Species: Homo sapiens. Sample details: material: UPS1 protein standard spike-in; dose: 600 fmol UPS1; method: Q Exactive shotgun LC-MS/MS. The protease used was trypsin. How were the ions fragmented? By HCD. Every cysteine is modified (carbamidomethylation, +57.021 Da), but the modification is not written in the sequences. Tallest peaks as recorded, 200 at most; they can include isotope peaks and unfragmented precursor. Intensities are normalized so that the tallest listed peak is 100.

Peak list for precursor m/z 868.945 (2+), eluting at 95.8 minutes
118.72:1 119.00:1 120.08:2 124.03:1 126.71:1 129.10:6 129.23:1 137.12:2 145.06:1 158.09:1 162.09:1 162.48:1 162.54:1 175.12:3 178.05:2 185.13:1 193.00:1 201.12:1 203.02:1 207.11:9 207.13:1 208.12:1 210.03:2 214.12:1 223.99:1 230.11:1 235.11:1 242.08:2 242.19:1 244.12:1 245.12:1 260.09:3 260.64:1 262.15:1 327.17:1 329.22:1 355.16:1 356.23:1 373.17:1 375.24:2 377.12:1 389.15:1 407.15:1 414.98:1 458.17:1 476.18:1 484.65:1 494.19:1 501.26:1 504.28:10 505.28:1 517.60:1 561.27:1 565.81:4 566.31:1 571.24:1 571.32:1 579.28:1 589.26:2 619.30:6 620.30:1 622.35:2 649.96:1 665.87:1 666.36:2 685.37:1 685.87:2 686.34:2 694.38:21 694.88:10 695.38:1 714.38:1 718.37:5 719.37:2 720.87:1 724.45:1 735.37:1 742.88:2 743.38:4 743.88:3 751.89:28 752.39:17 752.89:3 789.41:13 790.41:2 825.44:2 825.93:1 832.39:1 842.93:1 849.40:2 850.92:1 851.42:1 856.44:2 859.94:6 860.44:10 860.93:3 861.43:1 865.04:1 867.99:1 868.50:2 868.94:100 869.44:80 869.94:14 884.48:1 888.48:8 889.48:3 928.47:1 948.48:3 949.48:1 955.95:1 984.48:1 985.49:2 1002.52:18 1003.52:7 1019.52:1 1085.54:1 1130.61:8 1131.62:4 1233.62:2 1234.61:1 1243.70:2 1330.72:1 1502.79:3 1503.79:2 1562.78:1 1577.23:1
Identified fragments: y1 (175.12), y2 (262.15), y3 (375.24), y4 (504.28), y5 (619.30), y6 (718.37), y7 (789.41), y8 (888.48), y9 (1002.52), y10 (1130.61), y10²⁺ (565.81), y11 (1243.70), y11²⁺ (622.35), y12 (1330.72), y12²⁺ (665.87), y13²⁺ (694.38), y14 (1502.79), y14²⁺ (751.89), y15²⁺ (825.44), b2 (235.11), b4 (407.15), b5 (494.19), b7 (735.37), b8 (849.40), b9 (948.48), b10 (1019.52), b12 (1233.62), b15 (1562.78), y1-NH3 (158.09), y2-NH3 (245.12), y9-NH3 (985.49), y13-H2O²⁺ (685.37), y13-NH3²⁺ (685.87), y14-H2O²⁺ (742.88), y14-NH3²⁺ (743.38), b4-H2O (389.15), b5-H2O (476.18), b6-H2O (589.26), b8-NH3 (832.39), b10-H2O²⁺ (501.26), a2 (207.11), p-H2O²⁺ (859.94), p-NH3²⁺ (860.44), p²⁺ (868.94), GS internal (145.06), SL internal (201.12), NV internal (214.12), N(+0.98)GS-H2O internal (242.08), LK internal (242.19), N(+0.98)GS internal (260.09), SLK internal (329.22), LKN internal (356.23), N(+0.98)GSL internal (373.17), imm F (120.08), a2 isotope (208.12), y4 isotope (505.28), y5 isotope (620.30), y13²⁺ isotope (694.88), y13²⁺ 2nd isotope (695.38), y6 isotope (719.37), y14-NH3²⁺ isotope (743.88), y14²⁺ isotope (752.39), y14²⁺ 2nd isotope (752.89), y7 isotope (790.41), p²⁺ isotope (869.44), p²⁺ 2nd isotope (869.94), y8 isotope (889.48), b9 isotope (949.48), y9 isotope (1003.52), y10 isotope (1131.62), y14 isotope (1503.79)
Suggested sequence: SFN(+0.98)GSLKNVAVDELSR, probability 0.99
Modifications: deamidation on N3; Monoisotopic mass: 1735.8741 Da; Intensity explained: 90%; Source protein: Ribosyldihydronicotinamide dehydrogenase [quinone] (NQO2, P16083); Location: 17-32; Species: Homo sapiens; Order not shown by the fragments: none